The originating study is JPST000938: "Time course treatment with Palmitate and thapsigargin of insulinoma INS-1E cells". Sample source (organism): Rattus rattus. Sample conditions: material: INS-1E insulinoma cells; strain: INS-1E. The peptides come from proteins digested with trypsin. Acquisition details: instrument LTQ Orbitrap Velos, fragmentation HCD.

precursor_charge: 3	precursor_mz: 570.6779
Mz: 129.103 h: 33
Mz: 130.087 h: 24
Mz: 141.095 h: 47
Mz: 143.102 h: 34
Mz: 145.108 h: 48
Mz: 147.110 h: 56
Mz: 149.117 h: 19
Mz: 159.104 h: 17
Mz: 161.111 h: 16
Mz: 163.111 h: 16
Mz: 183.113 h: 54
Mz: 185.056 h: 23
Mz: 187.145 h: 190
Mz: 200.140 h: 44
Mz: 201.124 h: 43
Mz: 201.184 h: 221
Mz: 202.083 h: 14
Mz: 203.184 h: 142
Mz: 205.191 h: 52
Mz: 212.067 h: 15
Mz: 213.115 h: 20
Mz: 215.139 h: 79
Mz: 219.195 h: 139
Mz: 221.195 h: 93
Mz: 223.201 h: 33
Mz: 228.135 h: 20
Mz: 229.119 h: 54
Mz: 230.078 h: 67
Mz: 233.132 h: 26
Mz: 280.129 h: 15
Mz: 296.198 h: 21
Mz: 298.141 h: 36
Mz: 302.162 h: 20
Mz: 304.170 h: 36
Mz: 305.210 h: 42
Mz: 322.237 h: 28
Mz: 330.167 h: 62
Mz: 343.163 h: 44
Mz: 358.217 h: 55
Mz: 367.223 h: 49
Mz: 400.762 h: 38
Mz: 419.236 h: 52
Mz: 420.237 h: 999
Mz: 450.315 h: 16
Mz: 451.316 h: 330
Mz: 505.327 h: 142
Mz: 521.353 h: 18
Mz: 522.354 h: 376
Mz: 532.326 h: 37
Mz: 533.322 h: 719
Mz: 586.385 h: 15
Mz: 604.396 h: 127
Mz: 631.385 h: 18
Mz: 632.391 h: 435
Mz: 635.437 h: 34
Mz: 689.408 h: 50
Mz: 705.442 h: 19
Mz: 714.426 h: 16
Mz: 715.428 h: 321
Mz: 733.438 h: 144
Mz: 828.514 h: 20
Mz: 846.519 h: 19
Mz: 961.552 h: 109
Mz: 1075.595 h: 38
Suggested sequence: [iTRAQ8plex]-DLVTLDNLAK[iTRAQ8plex] - 0.99
Modifications: an iTRAQ 8-plex tag on the N-terminus and an iTRAQ 8-plex tag on K10; Precursor mass error: -3.8 ppm; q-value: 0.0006
Assignments:
451.32	y1
522.35	y2
635.44	y3
420.24	b1
533.32	b2
632.39	b3
733.44	b4
846.52	b5
961.55	b6
1075.60	b7
715.43	b4-H2O
828.51	b5-H2O
505.33	a2
604.40	a3
705.44	a4
183.11	internal VT-H2O
187.15	internal TL-CO
200.14	internal NL-CO
201.12	internal VT
202.08	internal DN-CO
215.14	internal TL
228.14	internal NL
229.12	internal LD
230.08	internal DN
330.17	internal TLD
343.16	internal LDN
305.21	tag ion